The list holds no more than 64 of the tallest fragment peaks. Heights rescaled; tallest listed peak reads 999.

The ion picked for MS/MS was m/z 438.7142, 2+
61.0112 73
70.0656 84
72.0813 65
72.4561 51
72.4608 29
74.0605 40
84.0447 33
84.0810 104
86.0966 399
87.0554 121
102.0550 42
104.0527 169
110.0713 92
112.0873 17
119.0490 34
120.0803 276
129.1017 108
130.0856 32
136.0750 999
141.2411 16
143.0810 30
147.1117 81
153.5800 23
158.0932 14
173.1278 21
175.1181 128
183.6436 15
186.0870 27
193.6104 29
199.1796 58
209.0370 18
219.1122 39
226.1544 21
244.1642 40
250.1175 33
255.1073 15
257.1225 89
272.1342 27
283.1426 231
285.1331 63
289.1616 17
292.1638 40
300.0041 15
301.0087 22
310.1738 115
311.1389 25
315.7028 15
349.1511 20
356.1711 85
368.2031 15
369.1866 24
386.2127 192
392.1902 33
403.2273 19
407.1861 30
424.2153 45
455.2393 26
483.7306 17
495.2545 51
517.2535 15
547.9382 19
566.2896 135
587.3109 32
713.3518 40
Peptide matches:
1. YFAANYK	high
Modified residues: none
Chemical formula: C43H57N9O11
Precursor error: -4.5 ppm
Bond coverage: 6 of 6
Peak annotations:
147.1117	y1
310.1738	y2
424.2153	y3
495.2545	y4
566.2896	y5
713.3518	y6
311.1389	b2
129.1017	y1-H2O
130.0856	y1-NH3
292.1638	y2-H2O
407.1861	y3-NH3
283.1426	a2
143.0810	int(AA)
186.0870	int(AN)
219.1122	int(FA)
257.1225	int(AAN)
349.1511	int(ANY)
84.0810	Imm-K-NH3
87.0554	Imm-N
120.0803	Imm-F
136.0750	Imm-Y
Probable second peptide in the scan: FHAVETNMPNR (3+, m/z 439.21): y1 175.1181, b2 285.1331, y2 289.1616, b3 356.1711, y3 386.2127, b4 455.2393, y4 517.2535

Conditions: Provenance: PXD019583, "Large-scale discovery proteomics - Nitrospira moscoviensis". Sampled organism(s): Nitrospira moscoviensis. Sample details: run type: fraction series; strain: M-1; genome: NZ_CP011801.1; material: cells; medium: NOB mineral salts medium with nitrite; setting: membrane bioreactor, steady state; extract: soluble protein fraction, high pH reversed-phase fractionated; fraction: high pH fraction 8. The peptides come from proteins digested with trypsin. Instrument: Q Exactive.